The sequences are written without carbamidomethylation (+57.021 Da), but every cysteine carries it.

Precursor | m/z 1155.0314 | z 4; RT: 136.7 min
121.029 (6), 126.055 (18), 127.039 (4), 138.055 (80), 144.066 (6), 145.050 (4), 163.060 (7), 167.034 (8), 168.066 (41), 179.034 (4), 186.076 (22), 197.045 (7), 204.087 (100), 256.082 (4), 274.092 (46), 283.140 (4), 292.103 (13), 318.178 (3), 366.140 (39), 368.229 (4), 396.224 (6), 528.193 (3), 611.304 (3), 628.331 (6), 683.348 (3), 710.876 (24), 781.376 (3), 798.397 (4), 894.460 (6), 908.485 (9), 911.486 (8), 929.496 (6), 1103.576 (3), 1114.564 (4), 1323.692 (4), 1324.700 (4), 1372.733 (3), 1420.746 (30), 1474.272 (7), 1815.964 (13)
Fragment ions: ox HexNAc fragment 138.055, ox HexNAc fragment 144.066, ox HexNAc-2H2O 168.066, ox HexNAc-H2O 186.076, ox HexNAc 204.087, ox NeuAc-H2O 274.092, int PQG 283.140, ox NeuAc 292.103, y(3) 318.178, ox HexHexNAc 366.140, int IPQG 396.224, ox Hex2HexNAc 528.193, b(6)-NH3 611.304, b(6) 628.331, y(6) 683.348, y(13)^2 710.876, b(8)-H2O 798.397, y(17)^2 908.485, b(9)-H2O 911.486, b(9) 929.496, y(12) 1323.692, y(12) 13C 1324.700, Y0^2 1372.733, y(13) 1420.746, Y1^2 1474.272, y(17) 1815.964
Proposed sequence: IADTN[+1872.6505]ITSIPQGLPPSLTELHLDGNK
Probability correct: 90%
Modifications: an N-glycan of composition HexNAc3Hex6NeuAc1 on N5 | Chemical formula: C191H314N36O94 | Mass error: +1.5 ppm | Intensity explained: 86% | Backbone bonds with an ion: 6 of 25 | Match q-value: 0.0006 | From protein: Decorin (DCN, P07585) | Location: 207-232 | Stretches of unproven order: I1-I6, T7-I9, P10-L13, P15-L20, H21-D23, G24-K26

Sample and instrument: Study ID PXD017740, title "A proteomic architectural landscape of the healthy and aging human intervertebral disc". The sample analysed here came from Homo sapiens. Spatial proteomics of human lumbar intervertebral discs from a young and an aged cadaver, sampling 11 locations (outer and inner annulus fibrosus, nucleus pulposus and transition zone) across three disc levels to build a reference proteome and describe age-related changes. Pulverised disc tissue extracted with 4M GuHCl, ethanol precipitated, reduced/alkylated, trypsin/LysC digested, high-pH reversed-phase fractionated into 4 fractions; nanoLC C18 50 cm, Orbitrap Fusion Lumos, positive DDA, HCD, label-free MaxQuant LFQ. The sample: material: intervertebral disc; extract: 4M guanidine hydrochloride extract, tryptic peptides; fraction: high pH reversed-phase fraction 2. Enzymatic digestion was performed using trypsin. Measured on Orbitrap Fusion Lumos (HCD).